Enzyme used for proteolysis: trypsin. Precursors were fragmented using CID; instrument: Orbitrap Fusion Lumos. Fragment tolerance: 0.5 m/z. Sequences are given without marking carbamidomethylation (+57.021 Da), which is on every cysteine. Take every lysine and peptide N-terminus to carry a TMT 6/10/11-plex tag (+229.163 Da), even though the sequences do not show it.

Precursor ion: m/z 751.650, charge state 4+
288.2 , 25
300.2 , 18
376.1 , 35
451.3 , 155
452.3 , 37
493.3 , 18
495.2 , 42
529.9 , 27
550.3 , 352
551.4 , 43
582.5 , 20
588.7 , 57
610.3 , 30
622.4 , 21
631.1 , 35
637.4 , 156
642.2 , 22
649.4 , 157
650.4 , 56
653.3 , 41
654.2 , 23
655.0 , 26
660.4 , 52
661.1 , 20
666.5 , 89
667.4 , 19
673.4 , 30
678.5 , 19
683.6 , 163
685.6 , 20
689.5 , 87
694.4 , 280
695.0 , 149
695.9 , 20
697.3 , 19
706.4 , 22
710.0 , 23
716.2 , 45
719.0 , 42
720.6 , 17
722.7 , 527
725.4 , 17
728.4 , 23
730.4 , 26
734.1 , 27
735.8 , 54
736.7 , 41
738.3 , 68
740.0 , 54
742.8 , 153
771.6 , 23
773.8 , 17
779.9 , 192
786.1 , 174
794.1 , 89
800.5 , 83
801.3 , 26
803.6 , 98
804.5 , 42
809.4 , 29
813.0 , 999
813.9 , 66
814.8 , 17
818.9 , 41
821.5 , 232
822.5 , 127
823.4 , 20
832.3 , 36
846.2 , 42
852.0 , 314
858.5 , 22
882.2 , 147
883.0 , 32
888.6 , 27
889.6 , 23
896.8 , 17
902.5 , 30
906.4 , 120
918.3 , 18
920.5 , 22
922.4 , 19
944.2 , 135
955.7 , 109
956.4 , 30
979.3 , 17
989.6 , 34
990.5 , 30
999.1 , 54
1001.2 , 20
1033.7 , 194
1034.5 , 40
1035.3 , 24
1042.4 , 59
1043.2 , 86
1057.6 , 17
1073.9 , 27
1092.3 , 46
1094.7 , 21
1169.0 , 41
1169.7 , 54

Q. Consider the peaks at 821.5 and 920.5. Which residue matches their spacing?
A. Peak-to-peak difference 99.0; matches valine (V), residue mass 99.1.

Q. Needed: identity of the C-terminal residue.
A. It is arginine (R).

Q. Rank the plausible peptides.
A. SENLGQGDKPDYFSSVATVVYLR
Posterior probability: 0.99

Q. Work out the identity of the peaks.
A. 550.3 is y4 | 821.5 is y7 | 1033.7 is b15-18^2 | 649.4 is y5 | 451.3 is y3 | 742.8 is b10^2 | 882.2 is b12^2 | 822.5 is y7 isotope | 955.7 is b13^2 | 803.6 is y7-18 | 650.4 is y5 isotope | 999.1 is b14^2 | 551.4 is y4 isotope | 452.3 is y3 isotope | 989.6 is y9-18 | 673.4 is b4 | 902.5 is y8-18 | 730.4 is b5 | 288.2 is y2 | 858.5 is b6 | 920.5 is y8 | 1094.7 is y10

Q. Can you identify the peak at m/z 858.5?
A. The m/z 858.5 peak is b6, meaning the first 6 residues (SENLGQ), charge 1+.

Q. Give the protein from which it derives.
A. Replication protein A 70 kDa DNA-binding subunit (RPA1, P27694), residues 450 to 472.

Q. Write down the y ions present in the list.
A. y2, y3, y4, y5, y7, y8 and y10.

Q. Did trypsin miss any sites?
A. Missed cleavages: none.